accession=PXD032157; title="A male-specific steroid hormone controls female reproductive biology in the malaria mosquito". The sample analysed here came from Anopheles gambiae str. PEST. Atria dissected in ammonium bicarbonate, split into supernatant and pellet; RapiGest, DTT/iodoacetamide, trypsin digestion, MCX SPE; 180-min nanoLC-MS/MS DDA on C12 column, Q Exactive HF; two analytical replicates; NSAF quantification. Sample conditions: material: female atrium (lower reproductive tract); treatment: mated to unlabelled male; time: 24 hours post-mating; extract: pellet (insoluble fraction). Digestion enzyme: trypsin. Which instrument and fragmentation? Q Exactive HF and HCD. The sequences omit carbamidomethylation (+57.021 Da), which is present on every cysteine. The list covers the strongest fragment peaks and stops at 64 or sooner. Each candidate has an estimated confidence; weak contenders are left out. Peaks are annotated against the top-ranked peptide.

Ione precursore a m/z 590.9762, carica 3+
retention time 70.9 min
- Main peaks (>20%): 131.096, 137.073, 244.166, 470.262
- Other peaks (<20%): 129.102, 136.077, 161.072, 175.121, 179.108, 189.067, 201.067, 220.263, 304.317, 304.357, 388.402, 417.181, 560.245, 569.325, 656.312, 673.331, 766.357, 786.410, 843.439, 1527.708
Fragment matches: {"244.166": "y2 +PK", "470.262": "y4 +PE", "569.325": "y5 +V", "560.245": "b5", "673.331": "b6 +L", "786.410": "b7 +L", "843.439": "b8 +G", "129.102": "y1-18", "656.312": "b6-17", "161.072": "internal-GM-28", "189.067": "internal-GM", "417.181": "internal-LGMD"}
Assignment: KAMNDLLGMDLVPEPK
ID confidence: highly likely, 90%
Lower-ranked matches: -
Calculated monoisotopic mass: 1769.9056 Da; Precursor error: +0.7 ppm; Backbone bonds with an ion: 7 of 15; Protein match: Cytochrome c oxidase subunit 5A, mitochondrial (AgaP_AGAP011159, Q7PSR9); Protein's organism: Anopheles gambiae; Neutral mass: 1769.907 Da